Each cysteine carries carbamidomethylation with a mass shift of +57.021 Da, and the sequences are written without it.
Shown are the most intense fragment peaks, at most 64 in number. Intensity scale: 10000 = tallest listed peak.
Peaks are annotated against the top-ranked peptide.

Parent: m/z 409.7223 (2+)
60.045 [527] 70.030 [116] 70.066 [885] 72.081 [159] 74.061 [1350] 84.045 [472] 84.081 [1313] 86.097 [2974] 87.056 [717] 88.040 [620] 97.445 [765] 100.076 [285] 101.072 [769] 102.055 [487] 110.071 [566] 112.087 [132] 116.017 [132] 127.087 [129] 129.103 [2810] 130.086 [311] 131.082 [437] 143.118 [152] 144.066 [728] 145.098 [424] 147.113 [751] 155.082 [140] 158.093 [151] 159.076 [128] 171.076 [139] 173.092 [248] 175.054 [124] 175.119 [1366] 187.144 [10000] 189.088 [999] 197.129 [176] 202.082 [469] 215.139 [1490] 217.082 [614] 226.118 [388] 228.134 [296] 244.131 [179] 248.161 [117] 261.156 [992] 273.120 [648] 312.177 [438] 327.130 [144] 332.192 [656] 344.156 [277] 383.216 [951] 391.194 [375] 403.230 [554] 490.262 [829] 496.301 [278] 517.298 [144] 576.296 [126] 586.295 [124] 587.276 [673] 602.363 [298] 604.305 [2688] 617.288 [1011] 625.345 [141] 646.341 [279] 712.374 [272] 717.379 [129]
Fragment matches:
y1	147.113
y2	261.156
y3	332.192
y4	403.230
y5	490.262
y6	604.305
b2	215.139
y1-H2O	129.103
y1-NH3	130.086
y2-NH3	244.131
y6-H2O	586.295
y6-NH3	587.276
b2-H2O	197.129
a1	74.061
a2	187.144
int(SA-CO)	131.082
int(SA)	159.076
int(NS)	202.082
int(LN)	228.134
int(NSA)	273.120
int(NSAA)	344.156
Imm-S	60.045
Imm-K-NH3	84.081
Imm-L/I	86.097
Imm-N	87.056
Suggested sequence: TLNSAANK [near certain, 99%]
Mods: none
Precursor error: +0.8 ppm
Matched intensity: 67%
Cleavages seen: 6 of 7
Source protein: Protein RUFY3 (Rufy3, Q9D394)
Residues: 456-463
Protein's organism: Mus musculus
Observed mass: 817.430 Da
Order taken from the database: T1-L2

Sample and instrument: Source organism: Mus musculus. Enzyme used for proteolysis: trypsin. Data were collected with HCD fragmentation on Q Exactive Plus.